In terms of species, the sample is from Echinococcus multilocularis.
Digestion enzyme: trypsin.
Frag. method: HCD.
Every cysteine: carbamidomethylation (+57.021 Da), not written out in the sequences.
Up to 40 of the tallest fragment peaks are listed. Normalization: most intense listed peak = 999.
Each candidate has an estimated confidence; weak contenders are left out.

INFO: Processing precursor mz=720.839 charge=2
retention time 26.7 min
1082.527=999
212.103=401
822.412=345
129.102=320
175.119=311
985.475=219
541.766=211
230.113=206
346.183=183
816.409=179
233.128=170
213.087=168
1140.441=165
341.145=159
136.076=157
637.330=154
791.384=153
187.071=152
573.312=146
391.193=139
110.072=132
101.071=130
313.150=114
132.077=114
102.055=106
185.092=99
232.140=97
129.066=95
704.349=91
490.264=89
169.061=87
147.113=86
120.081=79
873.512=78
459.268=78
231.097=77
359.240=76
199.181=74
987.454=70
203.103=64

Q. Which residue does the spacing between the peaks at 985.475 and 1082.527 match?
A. The difference is 97.052, which corresponds to proline (P), residue mass 97.053.

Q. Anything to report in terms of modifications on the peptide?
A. No modification to report.

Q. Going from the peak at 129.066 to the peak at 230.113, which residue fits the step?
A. A residue mass of 101.048, that of threonine (T), matches the observed gap of 101.047.

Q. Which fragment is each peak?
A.
  175.119 y1 +R
  391.193 y3 +SE
  490.264 y4 +V
  637.330 y5 +F
  822.412 y7 +GQ
  985.475 y8 +Y
  1082.527 y9 +P
  541.766 y9^2
  129.066 b2 +GA
  230.113 b3 +T
  212.103 b3-H2O
  341.145 b4-H2O
  101.071 a2
  203.103 TE-CO internal
  213.087 TE-H2O internal
  231.097 TE internal
  102.055 imm. E
  120.081 imm. F
  136.076 imm. Y

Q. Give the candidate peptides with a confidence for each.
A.
1. GATEPYGQFVSER [99%]

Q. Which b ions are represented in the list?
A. b2 and b3.

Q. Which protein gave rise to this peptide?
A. carbonyl reductase (NADPH) (EmuJ_000113500, A0A087VYH2), residues 258 to 270; number of other genes with the same peptide: 1.

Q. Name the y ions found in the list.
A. y1, y3, y4, y5, y7, y8 and y9.

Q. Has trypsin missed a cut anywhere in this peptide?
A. Missed sites: 0.